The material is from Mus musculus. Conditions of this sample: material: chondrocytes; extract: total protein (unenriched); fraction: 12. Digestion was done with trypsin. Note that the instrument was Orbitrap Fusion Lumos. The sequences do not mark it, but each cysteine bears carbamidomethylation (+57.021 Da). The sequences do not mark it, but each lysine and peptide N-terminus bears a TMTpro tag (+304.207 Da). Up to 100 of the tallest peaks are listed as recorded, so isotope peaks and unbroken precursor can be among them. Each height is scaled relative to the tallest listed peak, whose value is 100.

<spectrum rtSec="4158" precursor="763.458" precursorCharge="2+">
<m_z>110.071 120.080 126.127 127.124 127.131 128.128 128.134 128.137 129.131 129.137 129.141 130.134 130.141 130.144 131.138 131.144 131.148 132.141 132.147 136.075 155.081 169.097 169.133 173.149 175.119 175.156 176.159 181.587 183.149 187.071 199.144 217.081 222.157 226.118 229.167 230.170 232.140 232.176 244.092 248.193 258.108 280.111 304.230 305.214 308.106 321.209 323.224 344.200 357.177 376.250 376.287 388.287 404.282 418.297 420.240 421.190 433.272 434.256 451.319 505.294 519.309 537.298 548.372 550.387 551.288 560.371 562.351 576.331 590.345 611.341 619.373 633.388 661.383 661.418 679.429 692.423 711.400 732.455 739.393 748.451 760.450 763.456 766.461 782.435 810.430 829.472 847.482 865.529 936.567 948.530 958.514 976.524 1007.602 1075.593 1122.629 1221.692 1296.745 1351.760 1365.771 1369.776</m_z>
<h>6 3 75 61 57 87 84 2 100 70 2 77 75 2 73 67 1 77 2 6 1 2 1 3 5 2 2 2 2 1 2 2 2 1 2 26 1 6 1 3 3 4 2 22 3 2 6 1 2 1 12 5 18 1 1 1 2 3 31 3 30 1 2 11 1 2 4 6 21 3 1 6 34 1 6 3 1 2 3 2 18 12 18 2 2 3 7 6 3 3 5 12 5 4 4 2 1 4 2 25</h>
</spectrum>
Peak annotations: 451.319 y1 | 550.387 y2 | 679.429 y3 | 766.461 y4 | 865.529 y5 | 433.272 y5++ | 936.567 y6 | 1007.602 y7 | 1122.629 y8 | 404.282 b1 | 519.309 b2 | 590.345 b3 | 661.383 b4 | 760.450 b5 | 847.482 b6 | 976.524 b7 | 1075.593 b8 | 661.418 y3-H2O | 748.451 y4-H2O | 829.472 b6-H2O | 958.514 b7-H2O | 376.287 a1 | 562.351 a3 | 633.388 a4 | 732.455 a5 | 948.530 a7 | 763.456 precursor++ | 187.071 int. DA | 217.081 int. SE | 258.108 int. DAA | 357.177 int. DAAV | 305.214 tag ion | 126.127 tag reporter | 127.124 tag reporter | 127.131 tag reporter | 128.128 tag reporter | 128.134 tag reporter | 128.137 tag reporter | 129.131 tag reporter | 129.137 tag reporter | 129.141 tag reporter | 130.134 tag reporter | 130.141 tag reporter | 130.144 tag reporter | 131.138 tag reporter | 131.144 tag reporter | 131.148 tag reporter | 132.141 tag reporter | 132.147 tag reporter
Candidate: VDAAVSEVK, 99%
Modifications: only the fixed ones
Chemical formula: C55[13C]14H118N12[15N]4O21
Share of listed intensity explained: 88%
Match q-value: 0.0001
Source protein: Receptor-interacting serine/threonine-protein kinase 3 (Ripk3, Q9QZL0)
Organism: Mus musculus
Neutral mass: 1524.901 Da
Stretches of unproven order: none